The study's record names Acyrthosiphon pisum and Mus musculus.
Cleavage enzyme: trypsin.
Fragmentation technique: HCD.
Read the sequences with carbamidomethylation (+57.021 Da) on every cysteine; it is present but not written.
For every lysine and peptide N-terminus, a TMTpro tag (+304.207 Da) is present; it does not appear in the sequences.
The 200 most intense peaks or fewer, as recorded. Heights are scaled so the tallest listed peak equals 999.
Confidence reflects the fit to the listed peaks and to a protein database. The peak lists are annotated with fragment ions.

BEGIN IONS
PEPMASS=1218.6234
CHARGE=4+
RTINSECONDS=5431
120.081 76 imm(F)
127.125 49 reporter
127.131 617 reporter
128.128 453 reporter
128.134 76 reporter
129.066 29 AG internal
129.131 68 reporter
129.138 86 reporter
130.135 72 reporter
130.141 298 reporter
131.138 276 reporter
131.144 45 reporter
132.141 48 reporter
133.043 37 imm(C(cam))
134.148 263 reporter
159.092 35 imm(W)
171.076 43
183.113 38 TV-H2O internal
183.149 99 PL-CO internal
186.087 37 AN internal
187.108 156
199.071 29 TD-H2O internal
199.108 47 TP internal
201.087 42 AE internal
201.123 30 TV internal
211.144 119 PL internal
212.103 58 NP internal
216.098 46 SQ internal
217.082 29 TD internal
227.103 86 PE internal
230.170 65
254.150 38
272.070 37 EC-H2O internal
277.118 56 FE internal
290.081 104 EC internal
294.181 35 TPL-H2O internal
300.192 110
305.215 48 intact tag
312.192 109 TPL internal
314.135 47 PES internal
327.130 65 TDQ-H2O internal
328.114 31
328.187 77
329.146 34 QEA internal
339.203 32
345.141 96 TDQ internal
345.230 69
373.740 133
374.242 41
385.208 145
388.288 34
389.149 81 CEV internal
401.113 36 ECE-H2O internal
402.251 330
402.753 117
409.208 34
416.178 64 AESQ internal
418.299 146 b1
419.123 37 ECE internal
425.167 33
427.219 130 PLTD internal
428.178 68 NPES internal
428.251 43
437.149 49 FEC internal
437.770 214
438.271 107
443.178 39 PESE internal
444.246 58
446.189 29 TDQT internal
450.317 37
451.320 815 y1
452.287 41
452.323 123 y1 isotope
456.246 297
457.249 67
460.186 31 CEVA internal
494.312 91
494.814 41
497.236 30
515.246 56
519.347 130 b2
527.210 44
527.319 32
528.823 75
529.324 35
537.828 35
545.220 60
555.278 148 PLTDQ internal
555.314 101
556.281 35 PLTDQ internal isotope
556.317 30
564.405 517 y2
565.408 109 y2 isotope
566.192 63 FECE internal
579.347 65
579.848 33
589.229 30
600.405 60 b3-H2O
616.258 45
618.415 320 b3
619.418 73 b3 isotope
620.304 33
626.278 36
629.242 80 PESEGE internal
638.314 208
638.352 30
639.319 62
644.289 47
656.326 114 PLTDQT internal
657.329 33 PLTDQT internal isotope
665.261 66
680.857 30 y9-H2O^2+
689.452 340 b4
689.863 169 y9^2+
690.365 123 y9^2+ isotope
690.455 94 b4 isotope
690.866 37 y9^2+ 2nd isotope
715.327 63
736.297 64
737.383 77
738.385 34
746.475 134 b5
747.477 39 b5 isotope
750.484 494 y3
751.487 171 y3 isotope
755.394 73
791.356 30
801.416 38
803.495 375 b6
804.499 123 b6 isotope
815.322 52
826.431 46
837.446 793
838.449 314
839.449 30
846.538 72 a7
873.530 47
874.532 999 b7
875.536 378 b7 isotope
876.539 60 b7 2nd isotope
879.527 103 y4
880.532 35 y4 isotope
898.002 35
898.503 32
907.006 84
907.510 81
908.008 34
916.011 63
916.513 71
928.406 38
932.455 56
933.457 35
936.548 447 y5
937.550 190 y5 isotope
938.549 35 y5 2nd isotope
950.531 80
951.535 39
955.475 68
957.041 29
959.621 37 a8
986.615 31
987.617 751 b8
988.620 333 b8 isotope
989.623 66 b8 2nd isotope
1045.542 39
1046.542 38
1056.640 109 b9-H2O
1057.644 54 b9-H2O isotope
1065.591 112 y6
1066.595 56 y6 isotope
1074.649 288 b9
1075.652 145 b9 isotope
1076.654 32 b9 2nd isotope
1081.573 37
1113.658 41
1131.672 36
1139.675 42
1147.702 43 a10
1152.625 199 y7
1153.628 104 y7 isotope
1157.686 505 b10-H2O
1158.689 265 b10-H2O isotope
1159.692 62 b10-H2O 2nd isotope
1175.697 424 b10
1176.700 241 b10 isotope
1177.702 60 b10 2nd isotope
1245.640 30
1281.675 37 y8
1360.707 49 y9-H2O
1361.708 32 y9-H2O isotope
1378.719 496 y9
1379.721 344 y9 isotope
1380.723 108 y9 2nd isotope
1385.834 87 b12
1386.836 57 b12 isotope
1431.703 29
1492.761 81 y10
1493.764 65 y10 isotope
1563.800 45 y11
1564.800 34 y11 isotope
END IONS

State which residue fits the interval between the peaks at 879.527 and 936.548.
The gap amounts to 57.021; the matching residue is glycine (G) at residue mass 57.021.

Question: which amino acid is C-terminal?
That is lysine (K).

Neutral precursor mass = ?
4870.464 Da, found by subtracting 1.00728 from the m/z and multiplying the difference by 4.

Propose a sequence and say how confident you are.
LTVAGGAISTPLTDQTVAESQEAVFECEVANPESEGEWLK, 99%

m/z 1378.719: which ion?
The peak at m/z 1378.719 is assigned to y9, which represents the last 9 residues (PESEGEWLK), charge 1+.

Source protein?
Titin (Ttn, A2ASS6, Mus musculus), residues 2621 to 2660.

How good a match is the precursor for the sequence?
Error +5.9 ppm vs. calculated m/z 1218.6162.